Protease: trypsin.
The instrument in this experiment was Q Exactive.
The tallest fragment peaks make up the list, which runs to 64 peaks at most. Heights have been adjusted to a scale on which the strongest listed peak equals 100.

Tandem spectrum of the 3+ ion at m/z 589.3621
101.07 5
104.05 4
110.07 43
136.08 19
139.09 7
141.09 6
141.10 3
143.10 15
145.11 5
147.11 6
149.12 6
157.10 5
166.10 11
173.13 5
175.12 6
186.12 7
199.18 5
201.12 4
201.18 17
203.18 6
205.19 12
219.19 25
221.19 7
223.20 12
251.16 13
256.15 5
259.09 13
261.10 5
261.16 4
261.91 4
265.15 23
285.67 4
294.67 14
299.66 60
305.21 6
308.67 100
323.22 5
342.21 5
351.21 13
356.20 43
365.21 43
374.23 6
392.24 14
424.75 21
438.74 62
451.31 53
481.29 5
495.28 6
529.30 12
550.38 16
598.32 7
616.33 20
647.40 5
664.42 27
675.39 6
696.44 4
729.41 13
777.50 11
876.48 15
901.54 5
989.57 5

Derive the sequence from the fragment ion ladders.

Precursor record: m/z 589.3621 | charge 3+ | neutral mass 1765.064 Da.

y series, C-terminal residue first, counted from water plus a proton (19.018):
y1 451.31: +432.29 = K(+304.21)
y2 550.38: +99.07 = V
y3 664.42: +114.04 = N
y4 777.50: +113.08 = L/I
Step from the last y ion to MH+: 988.57 = an open gap

b series read N-terminus first; origin at a proton (1.007):
b1 392.24: +391.23 = S with the terminal +304.21
b2 529.30: +137.06 = H
b3 616.33: +87.03 = S
b4 729.41: +113.08 = L/I
b5 876.48: +147.07 = F
b6 989.57: +113.09 = L/I

The peptide [iTRAQ8plex]-SHSIFLINVK[iTRAQ8plex] is the match, with a theoretical mass of 1765.071 Da. The ladders do not distinguish L from I.

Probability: 0.99
Assignments: 308.67 b_3++, 438.74 b_5++, 299.66 b_3-H2O++, 451.31 y_1, 356.20 b_4-H2O++, 110.07 immonium H, 365.21 b_4++, 664.42 y_3, 265.15 b_2++, 616.33 b_3, 550.38 y_2, 876.48 b_5, 392.24 b_1, 729.41 b_4, 529.30 b_2, 777.50 y_4, 598.32 b_3-H2O, 495.28 b_6++, 305.21 whole tag, 647.40 y_3-NH3, 173.13 internal-SI-CO, 989.57 b_6, 256.15 b_2-H2O++, 201.12 internal-SI